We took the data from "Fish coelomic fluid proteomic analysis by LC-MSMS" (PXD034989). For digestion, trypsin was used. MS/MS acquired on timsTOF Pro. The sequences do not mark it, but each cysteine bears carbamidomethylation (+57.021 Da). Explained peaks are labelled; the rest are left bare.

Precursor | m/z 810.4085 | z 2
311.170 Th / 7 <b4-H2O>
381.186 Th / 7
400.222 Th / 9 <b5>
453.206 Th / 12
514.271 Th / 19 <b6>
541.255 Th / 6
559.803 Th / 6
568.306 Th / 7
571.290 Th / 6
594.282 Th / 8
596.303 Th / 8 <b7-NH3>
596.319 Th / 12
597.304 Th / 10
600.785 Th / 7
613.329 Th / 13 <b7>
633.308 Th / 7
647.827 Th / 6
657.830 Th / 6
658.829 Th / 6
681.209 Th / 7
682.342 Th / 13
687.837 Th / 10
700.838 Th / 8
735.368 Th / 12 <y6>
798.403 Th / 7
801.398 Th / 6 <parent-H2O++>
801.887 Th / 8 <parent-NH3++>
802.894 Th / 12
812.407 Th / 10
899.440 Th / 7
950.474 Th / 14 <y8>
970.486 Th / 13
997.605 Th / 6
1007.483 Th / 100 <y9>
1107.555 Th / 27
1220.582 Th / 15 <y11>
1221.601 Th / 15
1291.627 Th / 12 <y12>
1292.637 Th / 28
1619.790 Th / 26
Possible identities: {"AASVANVGSQCDLSLK": 0.90}
Modifications: only the fixed ones
Formula: C66H114N20O25S
Theoretical neutral mass: 1618.7985 Da
Precursor mass error: +2.5 ppm
Explained intensity: 43%
Cleavages seen: 6 of 15
Observed mass: 1618.802 Da